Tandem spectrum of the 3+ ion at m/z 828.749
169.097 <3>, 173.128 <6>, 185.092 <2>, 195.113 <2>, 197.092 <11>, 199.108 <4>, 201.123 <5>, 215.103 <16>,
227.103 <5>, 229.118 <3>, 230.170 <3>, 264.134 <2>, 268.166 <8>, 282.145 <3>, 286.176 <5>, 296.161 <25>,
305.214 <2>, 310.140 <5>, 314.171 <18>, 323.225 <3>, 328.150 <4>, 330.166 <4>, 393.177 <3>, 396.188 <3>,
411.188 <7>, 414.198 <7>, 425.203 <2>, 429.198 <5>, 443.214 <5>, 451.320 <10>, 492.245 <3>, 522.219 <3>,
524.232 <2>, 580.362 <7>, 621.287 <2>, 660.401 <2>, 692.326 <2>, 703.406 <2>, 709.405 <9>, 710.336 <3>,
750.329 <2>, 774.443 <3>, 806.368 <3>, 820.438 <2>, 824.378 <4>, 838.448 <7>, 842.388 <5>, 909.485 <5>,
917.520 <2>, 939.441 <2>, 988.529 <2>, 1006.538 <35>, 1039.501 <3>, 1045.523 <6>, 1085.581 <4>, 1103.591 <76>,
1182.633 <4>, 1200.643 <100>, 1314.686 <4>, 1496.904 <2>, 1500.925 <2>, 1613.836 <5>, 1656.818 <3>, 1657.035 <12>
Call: [+42.0106]-ATVEPETTPTTNPPPAEEEK[+304.2071] [99%]
Formula: C101[13C]7H171N23[15N]2O41
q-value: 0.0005
Measured neutral mass: 2483.225 Da
Order taken from the database: A1-T2, P5-T8, P9-T11
Assigned peaks: y1 at 451.320, y2 at 580.362, y3 at 709.405, y4 at 838.448, y5 at 909.485, y6 at 1006.538, y7 at 1103.591, y8 at 1200.643, y9 at 1314.686, y12 at 1613.836, b2 at 215.103, b3 at 314.171, b4 at 443.214, y4-H2O at 820.438, y6-H2O at 988.529, y7-H2O at 1085.581, y8-H2O at 1182.633, b2-H2O at 197.092, b3-H2O at 296.161, b4-H2O at 425.203, a3 at 286.176, int(PA) at 169.097, int(TV-CO) at 173.128, int(PP) at 195.113, int(TP) at 199.108, int(TV) at 201.123, int(EP) at 227.103, int(VE) at 229.118, int(PET-H2O) at 310.140, int(PET) at 328.150, int(TVE) at 330.166, int(PTTN) at 414.198, int(PETT) at 429.198, int(PPPAE) at 492.245, int(PPAEE) at 524.232, int(PPPAEE) at 621.287, tag ion at 305.214

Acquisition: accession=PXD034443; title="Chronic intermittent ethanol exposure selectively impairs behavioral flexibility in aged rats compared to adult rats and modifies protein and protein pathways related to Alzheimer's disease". This one is from Rattus norvegicus. Recorded for this sample: material: hippocampus; time: young adult (8 weeks old at start); tmt mix: ethanol gavage and water gavage rats; fraction: 20. Digestion: trypsin. Mass spectrometer: Q Exactive HF.